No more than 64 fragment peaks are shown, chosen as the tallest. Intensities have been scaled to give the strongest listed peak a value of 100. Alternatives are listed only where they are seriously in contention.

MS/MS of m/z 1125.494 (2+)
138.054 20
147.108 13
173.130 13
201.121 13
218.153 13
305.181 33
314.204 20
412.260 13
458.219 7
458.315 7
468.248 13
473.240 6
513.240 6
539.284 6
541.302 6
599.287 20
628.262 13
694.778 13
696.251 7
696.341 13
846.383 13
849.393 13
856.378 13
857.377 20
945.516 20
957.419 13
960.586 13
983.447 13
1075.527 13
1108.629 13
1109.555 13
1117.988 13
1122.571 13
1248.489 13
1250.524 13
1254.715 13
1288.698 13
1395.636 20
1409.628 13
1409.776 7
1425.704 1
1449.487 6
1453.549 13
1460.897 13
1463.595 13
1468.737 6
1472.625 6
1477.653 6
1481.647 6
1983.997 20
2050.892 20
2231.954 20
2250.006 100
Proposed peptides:
  TVLMNHC(+57.02)SGSC(+57.02)GTFVMYSAK [strong]
Mods: carbamidomethylation on C7 and carbamidomethylation on C11
Calculated mass: 2248.9738 Da
Backbone bonds with an ion: 8 of 19
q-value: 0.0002
From protein: Mucin-2 (MUC2, Q02817)
Organism: Homo sapiens
Fragment matches:
138.054 20 none
147.108 13 none
173.130 13 a2
201.121 13 b2
218.153 13 y2
305.181 33 y3
314.204 20 b3
412.260 13 none
458.219 7 none
458.315 7 none
468.248 13 y4
473.240 6 none
513.240 6 none
539.284 6 none
541.302 6 none
599.287 20 y5
628.262 13 none
694.778 13 b13-NH3++
696.251 7 none
696.341 13 b6
846.383 13 none
849.393 13 none
856.378 13 b7
857.377 20 none
945.516 20 none
957.419 13 none
960.586 13 none
983.447 13 none
1075.527 13 none
1108.629 13 none
1109.555 13 none
1117.988 13 none
1122.571 13 none
1248.489 13 none
1250.524 13 none
1254.715 13 none
1288.698 13 none
1395.636 20 none
1409.628 13 none
1409.776 7 none
1425.704 1 none
1449.487 6 none
1453.549 13 none
1460.897 13 none
1463.595 13 none
1468.737 6 none
1472.625 6 none
1477.653 6 none
1481.647 6 none
1983.997 20 none
2050.892 20 none
2231.954 20 none
2250.006 100 none

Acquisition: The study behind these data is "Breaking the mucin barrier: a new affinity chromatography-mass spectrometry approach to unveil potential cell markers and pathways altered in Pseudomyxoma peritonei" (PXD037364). Organisms in this study: Homo sapiens and Trypanosoma cruzi cruzi. Mucin homogenised, Con A then albumin/IgG depletion columns, acetone precipitation, EasyPep trypsin digestion; nanoLC on TripleTOF 6600+, pooled DDA runs for spectral library, samples by SWATH DIA. Peptides were generated by digestion with trypsin. The peptides were measured on TripleTOF 6600.